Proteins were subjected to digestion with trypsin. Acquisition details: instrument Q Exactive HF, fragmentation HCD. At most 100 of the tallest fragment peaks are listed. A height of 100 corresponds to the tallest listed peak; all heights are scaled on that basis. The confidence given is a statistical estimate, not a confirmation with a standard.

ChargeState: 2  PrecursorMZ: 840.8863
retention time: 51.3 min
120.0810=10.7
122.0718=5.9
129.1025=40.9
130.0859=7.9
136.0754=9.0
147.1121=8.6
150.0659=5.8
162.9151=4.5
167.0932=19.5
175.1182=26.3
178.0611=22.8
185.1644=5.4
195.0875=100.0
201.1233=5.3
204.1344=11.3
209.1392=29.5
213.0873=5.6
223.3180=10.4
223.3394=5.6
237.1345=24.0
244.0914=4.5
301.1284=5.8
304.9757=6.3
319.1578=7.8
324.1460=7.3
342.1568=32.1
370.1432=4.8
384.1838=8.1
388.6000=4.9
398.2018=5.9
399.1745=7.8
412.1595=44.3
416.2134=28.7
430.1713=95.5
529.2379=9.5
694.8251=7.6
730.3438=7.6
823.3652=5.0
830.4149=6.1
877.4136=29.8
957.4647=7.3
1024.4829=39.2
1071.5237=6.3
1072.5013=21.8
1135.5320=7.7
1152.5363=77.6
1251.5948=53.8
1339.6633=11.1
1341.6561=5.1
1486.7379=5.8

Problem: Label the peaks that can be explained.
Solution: 120.08 = imm F; 136.08 = imm Y; 175.12 = y1; 209.14 = int(HV-CO); 237.13 = int(HV); 301.13 = int(YH); 384.18 = y3-NH3; 412.16 = b3-H2O; 430.17 = b3; 529.24 = b4; 730.34 = y6; 877.41 = y7; 1024.48 = y8; 1152.54 = y9; 1251.59 = y10

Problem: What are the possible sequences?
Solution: EYHVQFFSNQPER - confident

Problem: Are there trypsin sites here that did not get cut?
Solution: There are none.

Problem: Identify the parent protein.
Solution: Histone-lysine N-methyltransferase NSD3 (Nsd3, Q6P2L6), residues 307 to 319.

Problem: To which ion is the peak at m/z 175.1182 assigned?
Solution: Peak m/z 175.1182 -> y1: the last residue (R), charge 1+.